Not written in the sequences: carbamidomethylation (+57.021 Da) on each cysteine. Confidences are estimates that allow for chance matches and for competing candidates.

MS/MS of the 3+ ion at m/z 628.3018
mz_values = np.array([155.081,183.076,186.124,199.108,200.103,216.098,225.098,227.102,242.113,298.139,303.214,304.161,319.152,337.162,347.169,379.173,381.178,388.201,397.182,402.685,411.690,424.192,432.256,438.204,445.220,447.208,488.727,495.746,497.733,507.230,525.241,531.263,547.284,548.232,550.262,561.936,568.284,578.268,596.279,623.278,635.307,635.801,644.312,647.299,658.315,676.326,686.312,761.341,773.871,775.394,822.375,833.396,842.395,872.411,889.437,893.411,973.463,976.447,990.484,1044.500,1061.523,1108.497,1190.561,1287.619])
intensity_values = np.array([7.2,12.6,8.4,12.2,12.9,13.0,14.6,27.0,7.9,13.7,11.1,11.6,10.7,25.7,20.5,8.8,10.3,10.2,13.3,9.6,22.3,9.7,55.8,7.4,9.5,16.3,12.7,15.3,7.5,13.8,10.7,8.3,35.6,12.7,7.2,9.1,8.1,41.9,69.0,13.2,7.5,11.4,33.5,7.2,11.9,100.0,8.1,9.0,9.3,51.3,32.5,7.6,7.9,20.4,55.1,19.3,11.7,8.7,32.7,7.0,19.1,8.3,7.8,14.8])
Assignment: AQHSTAPEATNVEDERK
Estimated confidence: very high
Mass error: +1.0 ppm
Share of listed intensity explained: 90%
Measured neutral mass: 1881.884 Da
Order not fixed by the main ion series: A1-Q2, R16-K17
Annotation:
303.214 y2
432.256 y3
547.284 y4
676.326 y5
775.394 y6
388.201 y6²⁺
889.437 y7
445.220 y7²⁺
990.484 y8
495.746 y8²⁺
1061.523 y9
531.263 y9²⁺
1190.561 y10
1287.619 y11
644.312 y11²⁺
773.871 y14²⁺
842.395 y15²⁺
561.936 y15³⁺
200.103 b2
337.162 b3
424.192 b4
525.241 b5
596.279 b6
347.169 b7²⁺
822.375 b8
411.690 b8²⁺
893.411 b9
447.208 b9²⁺
497.733 b10²⁺
1108.497 b11
658.315 y5-H2O
872.411 y7-NH3
973.463 y8-NH3
1044.500 y9-NH3
635.307 y11-H2O²⁺
635.801 y11-NH3²⁺
833.396 y15-H2O²⁺
183.076 b2-NH3
319.152 b3-H2O
507.230 b5-H2O
578.268 b6-H2O
402.685 b8-H2O²⁺
438.204 b9-H2O²⁺
976.447 b10-H2O
488.727 b10-H2O²⁺
568.284 a6
199.108 PE-CO internal
216.098 TN internal
225.098 HS internal
227.102 PE internal
298.139 APE internal
397.182 HSTA internal

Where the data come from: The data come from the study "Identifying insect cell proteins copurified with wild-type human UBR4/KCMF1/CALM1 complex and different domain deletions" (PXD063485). The sample derives from Trichoplusia ni. Sample details: strain: High Five cells; material: purified recombinant human UBR4/KCMF1/CALM1 complex with copurified insect proteins; extract: HisTrap affinity and size-exclusion purification. Proteolysis: trypsin. Mass spectrometer Orbitrap Exploris 480, fragmentation HCD.